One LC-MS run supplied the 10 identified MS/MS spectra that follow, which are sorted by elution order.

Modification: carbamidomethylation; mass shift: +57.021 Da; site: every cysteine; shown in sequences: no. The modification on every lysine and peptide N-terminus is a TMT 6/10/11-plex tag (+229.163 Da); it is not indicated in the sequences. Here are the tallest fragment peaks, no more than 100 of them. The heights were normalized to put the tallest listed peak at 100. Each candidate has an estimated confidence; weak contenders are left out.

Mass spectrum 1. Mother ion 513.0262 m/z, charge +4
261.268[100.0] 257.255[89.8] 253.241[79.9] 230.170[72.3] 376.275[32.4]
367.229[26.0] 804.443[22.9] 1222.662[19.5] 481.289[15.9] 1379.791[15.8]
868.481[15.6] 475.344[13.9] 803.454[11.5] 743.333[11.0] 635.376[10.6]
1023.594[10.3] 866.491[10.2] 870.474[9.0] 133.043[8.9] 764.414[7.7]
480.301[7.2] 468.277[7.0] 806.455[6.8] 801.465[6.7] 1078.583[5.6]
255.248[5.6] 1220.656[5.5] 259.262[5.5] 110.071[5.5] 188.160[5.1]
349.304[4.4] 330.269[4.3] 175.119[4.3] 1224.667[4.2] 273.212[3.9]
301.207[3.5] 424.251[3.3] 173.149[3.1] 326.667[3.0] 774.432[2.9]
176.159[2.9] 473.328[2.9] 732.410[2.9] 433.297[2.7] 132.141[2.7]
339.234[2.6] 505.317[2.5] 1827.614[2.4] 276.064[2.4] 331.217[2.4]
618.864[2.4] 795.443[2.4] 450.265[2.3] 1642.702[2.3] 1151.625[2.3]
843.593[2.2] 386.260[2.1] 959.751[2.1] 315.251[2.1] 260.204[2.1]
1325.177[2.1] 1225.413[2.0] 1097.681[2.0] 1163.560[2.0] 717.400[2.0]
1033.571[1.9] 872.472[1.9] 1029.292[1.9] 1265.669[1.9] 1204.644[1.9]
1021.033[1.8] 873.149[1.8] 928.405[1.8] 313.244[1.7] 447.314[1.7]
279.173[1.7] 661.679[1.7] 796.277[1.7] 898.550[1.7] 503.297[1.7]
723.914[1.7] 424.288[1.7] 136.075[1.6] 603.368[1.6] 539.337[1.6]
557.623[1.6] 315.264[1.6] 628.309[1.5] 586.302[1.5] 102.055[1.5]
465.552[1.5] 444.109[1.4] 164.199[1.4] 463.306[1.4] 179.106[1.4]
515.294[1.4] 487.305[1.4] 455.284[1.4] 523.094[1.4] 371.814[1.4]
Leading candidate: HTCDANKECVK
How sure: 0.99
Protein: Integrin beta 1 (MGAL_10B078664, A0A8B6HA96)
Marked peaks:
376.28 → y1
475.34 → y2
635.38 → y3
764.41 → y4
367.23 → b1
468.28 → b2
628.31 → b3
743.33 → b4
928.41 → b6
450.27 → b2-H2O
339.23 → a1
102.06 → imm(E)
110.07 → imm(H)
133.04 → imm(C(cam))
230.17 → intact tag

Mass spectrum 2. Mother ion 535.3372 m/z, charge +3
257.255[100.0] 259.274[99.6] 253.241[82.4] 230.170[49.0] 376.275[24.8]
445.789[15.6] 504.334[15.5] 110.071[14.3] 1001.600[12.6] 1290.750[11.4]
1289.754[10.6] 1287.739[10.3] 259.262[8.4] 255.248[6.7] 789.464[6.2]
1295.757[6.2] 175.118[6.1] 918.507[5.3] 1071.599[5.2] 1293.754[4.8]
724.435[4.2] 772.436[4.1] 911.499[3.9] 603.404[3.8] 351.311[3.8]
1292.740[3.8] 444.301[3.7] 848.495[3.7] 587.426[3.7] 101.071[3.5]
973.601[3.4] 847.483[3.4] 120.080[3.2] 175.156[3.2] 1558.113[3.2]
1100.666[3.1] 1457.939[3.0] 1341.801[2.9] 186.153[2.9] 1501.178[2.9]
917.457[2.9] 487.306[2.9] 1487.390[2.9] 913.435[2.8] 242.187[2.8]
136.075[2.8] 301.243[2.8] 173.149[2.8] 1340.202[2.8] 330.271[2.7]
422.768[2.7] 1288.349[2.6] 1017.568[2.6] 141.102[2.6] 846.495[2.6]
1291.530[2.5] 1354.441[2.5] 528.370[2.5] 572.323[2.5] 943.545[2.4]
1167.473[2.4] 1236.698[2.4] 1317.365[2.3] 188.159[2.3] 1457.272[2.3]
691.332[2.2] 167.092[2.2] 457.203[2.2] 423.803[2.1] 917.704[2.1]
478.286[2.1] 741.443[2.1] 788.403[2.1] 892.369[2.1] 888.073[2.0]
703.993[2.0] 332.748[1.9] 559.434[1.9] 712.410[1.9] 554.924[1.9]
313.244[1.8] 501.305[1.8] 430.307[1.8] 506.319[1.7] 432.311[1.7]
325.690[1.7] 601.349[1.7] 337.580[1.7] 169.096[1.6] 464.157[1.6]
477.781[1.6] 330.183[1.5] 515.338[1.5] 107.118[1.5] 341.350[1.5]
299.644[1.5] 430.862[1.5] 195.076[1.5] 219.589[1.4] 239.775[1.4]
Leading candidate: KVEGEVQK
How sure: 0.90
Marked peaks:
376.28 → y1
504.33 → y2
603.40 → y3
789.46 → y5
918.51 → y6
1017.57 → y7
587.43 → b1
1001.60 → b5
501.31 → b5++
1100.67 → b6
487.31 → y2-NH3
772.44 → y5-NH3
559.43 → a1
973.60 → a5
101.07 → imm(Q)
230.17 → intact tag

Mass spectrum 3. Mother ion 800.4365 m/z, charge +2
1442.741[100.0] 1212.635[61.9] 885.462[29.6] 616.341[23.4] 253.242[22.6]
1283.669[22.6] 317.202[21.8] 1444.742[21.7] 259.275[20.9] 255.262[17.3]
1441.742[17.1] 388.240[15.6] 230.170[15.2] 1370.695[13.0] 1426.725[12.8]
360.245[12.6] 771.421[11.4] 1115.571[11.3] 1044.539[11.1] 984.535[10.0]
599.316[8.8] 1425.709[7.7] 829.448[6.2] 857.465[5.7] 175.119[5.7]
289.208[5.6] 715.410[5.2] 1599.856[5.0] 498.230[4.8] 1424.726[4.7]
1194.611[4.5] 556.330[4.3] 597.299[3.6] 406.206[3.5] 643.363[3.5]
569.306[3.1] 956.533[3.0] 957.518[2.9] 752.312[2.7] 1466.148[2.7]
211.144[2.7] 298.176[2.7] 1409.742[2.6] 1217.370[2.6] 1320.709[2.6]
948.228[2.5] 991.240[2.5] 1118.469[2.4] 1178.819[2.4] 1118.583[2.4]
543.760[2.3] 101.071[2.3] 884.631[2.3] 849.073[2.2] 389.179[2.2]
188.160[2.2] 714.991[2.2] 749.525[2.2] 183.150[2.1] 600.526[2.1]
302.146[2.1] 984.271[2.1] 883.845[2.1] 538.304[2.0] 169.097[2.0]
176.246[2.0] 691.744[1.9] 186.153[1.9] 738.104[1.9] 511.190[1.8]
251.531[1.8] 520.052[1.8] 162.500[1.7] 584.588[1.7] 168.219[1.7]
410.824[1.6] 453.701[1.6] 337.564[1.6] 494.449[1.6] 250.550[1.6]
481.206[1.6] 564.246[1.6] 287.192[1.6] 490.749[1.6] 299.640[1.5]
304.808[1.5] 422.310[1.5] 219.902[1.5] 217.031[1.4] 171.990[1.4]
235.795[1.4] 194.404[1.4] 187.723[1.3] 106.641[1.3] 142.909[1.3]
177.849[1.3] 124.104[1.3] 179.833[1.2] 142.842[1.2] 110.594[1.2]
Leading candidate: SAPASQNVPLSGSR
How sure: 0.99
Protein: Dihydrolipoyllysine-residue succinyltransferase component of 2-oxoglutarate dehydrogenase complex, mitochondrial (MGAL_10B054022, A0A8B6D685)
Marked peaks:
175.12 → y1
406.21 → y4
616.34 → y6
715.41 → y7
829.45 → y8
957.52 → y9
1044.54 → y10
1115.57 → y11
1212.64 → y12
1283.67 → y13
317.20 → b1
388.24 → b2
556.33 → b4
643.36 → b5
771.42 → b6
885.46 → b7
984.54 → b8
302.15 → y3-NH3
389.18 → y4-NH3
599.32 → y6-NH3
1194.61 → y12-H2O
1320.71 → b12-H2O
289.21 → a1
360.25 → a2
857.47 → a7
956.53 → a8
169.10 → int AP
183.15 → int PL-CO
211.14 → int PL
298.18 → int PLS
498.23 → int PASQN
597.30 → int PASQNV
101.07 → imm(Q)
230.17 → intact tag

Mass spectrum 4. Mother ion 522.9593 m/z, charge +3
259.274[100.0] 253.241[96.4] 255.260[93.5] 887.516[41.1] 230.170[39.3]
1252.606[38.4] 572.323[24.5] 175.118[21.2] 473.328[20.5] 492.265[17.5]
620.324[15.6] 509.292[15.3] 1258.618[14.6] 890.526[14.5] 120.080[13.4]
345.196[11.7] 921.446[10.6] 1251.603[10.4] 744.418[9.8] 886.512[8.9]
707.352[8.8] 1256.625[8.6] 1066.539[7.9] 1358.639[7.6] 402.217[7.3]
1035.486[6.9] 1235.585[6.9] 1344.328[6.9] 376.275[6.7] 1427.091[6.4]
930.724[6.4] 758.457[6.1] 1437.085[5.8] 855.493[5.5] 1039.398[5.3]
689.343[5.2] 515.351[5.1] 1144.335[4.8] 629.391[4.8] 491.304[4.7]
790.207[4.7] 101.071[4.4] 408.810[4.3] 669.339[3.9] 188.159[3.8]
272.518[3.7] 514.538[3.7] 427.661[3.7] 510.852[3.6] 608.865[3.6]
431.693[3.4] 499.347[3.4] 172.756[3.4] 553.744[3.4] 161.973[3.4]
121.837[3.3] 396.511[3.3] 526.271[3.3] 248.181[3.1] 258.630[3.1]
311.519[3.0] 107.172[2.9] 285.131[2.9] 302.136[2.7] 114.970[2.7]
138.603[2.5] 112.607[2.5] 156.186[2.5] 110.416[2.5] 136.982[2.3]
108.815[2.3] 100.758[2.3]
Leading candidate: DFQSVDNKR
How sure: 0.99
Marked peaks:
175.12 → y1
345.20 → b1
492.27 → b2
620.32 → b3
707.35 → b4
921.45 → b6
1035.49 → b7
515.35 → y2-NH3
629.39 → y3-NH3
744.42 → y4-NH3
689.34 → b4-H2O
101.07 → imm(Q)
120.08 → imm(F)
230.17 → intact tag

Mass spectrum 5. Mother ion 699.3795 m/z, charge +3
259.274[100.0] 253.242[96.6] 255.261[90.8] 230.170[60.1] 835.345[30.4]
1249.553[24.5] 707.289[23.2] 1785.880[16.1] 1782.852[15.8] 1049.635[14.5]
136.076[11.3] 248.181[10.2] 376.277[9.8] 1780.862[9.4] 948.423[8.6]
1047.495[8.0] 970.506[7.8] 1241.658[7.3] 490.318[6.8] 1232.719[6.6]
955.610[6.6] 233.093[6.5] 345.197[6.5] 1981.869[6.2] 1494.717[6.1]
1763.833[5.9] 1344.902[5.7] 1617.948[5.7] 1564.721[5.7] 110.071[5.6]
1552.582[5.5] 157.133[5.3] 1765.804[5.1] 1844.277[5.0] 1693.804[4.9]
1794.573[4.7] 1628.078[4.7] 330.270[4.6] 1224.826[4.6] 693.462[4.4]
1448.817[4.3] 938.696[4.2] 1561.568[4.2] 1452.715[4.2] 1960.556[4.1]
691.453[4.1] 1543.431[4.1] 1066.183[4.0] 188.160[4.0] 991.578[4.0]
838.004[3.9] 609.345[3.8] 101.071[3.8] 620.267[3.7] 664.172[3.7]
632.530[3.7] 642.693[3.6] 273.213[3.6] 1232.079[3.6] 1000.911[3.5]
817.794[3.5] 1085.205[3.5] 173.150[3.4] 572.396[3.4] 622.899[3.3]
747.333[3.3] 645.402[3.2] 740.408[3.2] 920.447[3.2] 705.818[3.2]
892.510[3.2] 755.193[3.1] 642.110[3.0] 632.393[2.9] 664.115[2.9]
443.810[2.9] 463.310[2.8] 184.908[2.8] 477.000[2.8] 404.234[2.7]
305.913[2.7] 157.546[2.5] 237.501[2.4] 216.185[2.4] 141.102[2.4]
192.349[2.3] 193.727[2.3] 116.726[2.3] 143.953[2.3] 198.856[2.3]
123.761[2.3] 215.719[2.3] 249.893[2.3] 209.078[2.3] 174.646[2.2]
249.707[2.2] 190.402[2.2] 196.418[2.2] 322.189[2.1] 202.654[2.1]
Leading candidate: DSCDQLVSDKNK
How sure: 0.99
Protein: Dynein regulatry complex protein 1 (MGAL_10B004609, A0A8B6DGU4)
Marked peaks:
376.28 → y1
490.32 → y2
1049.64 → y5
345.20 → b1
707.29 → b4
835.35 → b5
948.42 → b6
1047.50 → b7
1249.55 → b9
404.23 → a2
101.07 → imm(Q)
230.17 → intact tag

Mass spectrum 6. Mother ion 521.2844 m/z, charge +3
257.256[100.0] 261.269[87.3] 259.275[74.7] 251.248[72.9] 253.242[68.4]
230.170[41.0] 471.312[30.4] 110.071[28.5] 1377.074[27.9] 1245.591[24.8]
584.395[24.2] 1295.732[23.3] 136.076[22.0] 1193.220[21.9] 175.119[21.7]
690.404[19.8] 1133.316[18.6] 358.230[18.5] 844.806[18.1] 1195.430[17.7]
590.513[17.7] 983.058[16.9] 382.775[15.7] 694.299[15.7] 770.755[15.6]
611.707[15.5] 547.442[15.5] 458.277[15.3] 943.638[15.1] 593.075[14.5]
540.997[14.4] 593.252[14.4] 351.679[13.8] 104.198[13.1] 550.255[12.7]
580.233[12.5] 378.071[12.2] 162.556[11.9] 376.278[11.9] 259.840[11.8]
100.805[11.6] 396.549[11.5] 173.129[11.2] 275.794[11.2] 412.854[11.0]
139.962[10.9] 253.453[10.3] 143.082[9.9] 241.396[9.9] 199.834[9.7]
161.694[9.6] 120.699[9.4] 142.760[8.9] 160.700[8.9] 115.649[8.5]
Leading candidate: QLLANVTSDESR
How sure: 0.90
Protein: 14-3-3 protein epsilon (MGAL_10B073787, A0A8B6CCD5)
Marked peaks:
175.12 → y1
593.25 → y5
694.30 → y6
358.23 → b1
471.31 → b2
584.40 → b3
230.17 → intact tag

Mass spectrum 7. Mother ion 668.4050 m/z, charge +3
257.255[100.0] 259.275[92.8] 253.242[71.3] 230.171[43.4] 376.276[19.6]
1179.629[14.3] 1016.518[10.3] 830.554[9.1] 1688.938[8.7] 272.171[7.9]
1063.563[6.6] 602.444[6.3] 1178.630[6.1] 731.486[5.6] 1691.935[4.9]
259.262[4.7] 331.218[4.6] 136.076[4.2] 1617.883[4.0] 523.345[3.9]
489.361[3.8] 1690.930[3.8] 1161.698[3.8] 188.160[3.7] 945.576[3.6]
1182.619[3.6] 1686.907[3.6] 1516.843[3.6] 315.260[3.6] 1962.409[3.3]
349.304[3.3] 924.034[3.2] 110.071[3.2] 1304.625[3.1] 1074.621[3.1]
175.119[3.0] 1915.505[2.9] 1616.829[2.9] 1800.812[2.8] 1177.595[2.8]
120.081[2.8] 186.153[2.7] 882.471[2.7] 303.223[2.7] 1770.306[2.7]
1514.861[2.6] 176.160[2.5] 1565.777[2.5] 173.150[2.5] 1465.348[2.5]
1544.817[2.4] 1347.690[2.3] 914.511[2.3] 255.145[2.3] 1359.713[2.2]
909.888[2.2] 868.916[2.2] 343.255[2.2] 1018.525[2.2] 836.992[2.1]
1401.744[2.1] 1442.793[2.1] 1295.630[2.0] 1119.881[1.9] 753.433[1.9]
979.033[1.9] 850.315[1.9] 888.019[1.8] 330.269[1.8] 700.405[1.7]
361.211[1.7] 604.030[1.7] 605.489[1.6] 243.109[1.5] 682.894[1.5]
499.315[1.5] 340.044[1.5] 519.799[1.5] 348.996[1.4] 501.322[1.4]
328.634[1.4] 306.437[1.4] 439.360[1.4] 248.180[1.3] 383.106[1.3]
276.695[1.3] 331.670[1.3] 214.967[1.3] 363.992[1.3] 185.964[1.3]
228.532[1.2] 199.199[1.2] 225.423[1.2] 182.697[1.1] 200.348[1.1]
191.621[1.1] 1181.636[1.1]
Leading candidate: TGPSKEDVELIK
How sure: 0.90
Protein: U2 small nuclear ribonucleoprotein A (MGAL_10B017429, A0A8B6HLT9)
Marked peaks:
376.28 → y1
489.36 → y2
602.44 → y3
731.49 → y4
830.55 → y5
945.58 → y6
1074.62 → y7
836.99 → y11++
331.22 → b1
1401.74 → b9
1514.86 → b10
303.22 → a1
230.17 → intact tag

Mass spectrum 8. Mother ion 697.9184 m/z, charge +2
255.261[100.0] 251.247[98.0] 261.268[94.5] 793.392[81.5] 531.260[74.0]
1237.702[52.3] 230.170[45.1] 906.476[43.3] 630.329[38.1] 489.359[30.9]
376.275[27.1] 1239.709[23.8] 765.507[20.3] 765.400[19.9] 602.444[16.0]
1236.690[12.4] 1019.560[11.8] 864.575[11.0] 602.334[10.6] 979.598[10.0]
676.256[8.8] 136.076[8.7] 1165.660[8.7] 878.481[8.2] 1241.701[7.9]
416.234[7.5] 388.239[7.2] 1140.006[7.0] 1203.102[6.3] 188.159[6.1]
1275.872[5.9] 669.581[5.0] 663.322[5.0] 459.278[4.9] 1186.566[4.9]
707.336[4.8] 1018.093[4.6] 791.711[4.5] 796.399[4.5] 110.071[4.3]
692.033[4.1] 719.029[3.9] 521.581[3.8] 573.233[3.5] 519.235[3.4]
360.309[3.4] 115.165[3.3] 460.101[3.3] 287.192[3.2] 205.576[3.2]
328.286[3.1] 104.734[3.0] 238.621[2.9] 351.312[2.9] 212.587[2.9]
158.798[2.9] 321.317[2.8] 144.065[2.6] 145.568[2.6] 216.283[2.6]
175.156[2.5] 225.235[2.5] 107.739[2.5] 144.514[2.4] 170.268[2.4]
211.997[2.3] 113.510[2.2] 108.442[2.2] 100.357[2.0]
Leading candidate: GEDVYIIK
How sure: 0.99
Marked peaks:
376.28 → y1
489.36 → y2
602.44 → y3
765.51 → y4
864.58 → y5
979.60 → y6
287.19 → b1
416.23 → b2
531.26 → b3
630.33 → b4
793.39 → b5
906.48 → b6
1019.56 → b7
388.24 → a2
602.33 → a4
765.40 → a5
878.48 → a6
136.08 → imm(Y)
230.17 → intact tag

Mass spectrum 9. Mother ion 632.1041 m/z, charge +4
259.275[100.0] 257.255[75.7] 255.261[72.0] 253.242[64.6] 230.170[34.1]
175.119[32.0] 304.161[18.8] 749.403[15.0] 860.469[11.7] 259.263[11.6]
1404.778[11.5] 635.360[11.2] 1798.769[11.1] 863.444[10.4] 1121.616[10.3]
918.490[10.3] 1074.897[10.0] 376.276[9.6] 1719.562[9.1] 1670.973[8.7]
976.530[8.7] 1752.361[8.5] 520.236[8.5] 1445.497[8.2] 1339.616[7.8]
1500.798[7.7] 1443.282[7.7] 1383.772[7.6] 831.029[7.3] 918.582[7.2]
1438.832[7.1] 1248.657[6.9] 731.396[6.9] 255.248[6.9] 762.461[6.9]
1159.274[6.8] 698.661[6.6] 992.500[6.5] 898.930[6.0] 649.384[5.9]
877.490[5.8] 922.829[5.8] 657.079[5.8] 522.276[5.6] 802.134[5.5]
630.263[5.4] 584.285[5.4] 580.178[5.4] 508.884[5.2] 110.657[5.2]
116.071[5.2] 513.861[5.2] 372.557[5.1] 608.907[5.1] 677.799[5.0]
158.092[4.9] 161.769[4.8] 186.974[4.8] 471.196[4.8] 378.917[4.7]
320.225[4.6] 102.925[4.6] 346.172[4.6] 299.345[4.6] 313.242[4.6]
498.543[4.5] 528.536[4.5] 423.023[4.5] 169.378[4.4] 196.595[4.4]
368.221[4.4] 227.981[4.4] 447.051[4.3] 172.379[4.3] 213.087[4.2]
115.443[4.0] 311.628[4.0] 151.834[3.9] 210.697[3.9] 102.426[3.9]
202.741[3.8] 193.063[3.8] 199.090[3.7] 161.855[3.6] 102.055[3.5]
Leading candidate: KISMLEEDIMKSEER
How sure: 0.90
Marked peaks:
175.12 → y1
304.16 → y2
520.24 → y4
877.49 → y5
1121.62 → y7
918.58 → b4
1404.78 → b8
158.09 → y1-NH3
860.47 → y5-NH3
102.06 → imm(E)
230.17 → intact tag

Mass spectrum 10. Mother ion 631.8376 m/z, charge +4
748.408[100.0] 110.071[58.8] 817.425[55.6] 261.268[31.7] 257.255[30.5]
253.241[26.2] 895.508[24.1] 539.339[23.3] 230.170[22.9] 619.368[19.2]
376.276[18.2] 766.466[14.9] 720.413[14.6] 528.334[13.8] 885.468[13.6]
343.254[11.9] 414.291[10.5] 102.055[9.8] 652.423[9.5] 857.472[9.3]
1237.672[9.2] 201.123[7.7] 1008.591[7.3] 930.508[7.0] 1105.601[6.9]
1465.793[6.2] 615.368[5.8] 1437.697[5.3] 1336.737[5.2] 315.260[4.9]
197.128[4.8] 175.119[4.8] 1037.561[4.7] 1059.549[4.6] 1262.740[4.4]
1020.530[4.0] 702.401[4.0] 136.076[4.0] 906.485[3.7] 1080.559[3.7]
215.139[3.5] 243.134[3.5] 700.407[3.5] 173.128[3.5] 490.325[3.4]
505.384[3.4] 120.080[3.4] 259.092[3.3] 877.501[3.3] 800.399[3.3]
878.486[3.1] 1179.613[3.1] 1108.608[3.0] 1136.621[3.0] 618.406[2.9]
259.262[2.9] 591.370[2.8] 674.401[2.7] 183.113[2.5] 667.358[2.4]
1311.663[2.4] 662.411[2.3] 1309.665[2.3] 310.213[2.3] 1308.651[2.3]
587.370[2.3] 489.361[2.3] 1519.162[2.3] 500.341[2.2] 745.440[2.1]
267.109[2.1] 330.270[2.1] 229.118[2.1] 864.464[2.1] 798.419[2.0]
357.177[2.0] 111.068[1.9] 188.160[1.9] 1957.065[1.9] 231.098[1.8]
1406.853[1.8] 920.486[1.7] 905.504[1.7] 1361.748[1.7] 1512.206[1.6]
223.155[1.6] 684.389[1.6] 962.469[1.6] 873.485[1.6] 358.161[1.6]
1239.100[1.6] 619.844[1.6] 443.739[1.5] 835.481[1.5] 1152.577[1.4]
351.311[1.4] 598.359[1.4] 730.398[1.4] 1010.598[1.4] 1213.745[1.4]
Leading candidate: LANSSDLEEVTVDENKFR
How sure: 0.99
Protein: Transaldolase (MGAL_10B014335, A0A8B6FQW6)
Marked peaks:
175.12 → y1
1037.56 → y6
1136.62 → y7
1237.67 → y8
1336.74 → y9
1465.79 → y10
343.25 → b1
414.29 → b2
528.33 → b3
615.37 → b4
702.40 → b5
817.43 → b6
930.51 → b7
1059.55 → b8
662.41 → y3-NH3
905.50 → y5-NH3
1020.53 → y6-NH3
684.39 → b5-H2O
800.40 → b6-NH3
315.26 → a1
500.34 → a3
587.37 → a4
674.40 → a5
358.16 → int DLE
102.06 → imm(E)
120.08 → imm(F)
230.17 → intact tag

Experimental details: Taxonomy: Mytilus galloprovincialis. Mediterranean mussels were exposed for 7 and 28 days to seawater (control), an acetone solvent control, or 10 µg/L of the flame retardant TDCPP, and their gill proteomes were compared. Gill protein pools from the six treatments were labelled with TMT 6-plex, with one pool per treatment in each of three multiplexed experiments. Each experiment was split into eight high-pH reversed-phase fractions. The sample: run type: fraction series; material: gills; mixed conditions: control, solvent control (acetone) and TDCPP 10 µg/L at 7 and 28 days; extract: high pH reversed-phase peptide fraction; fraction: fraction 4. Digestion of the proteins employed trypsin. The spectra were recorded on LTQ Orbitrap Elite.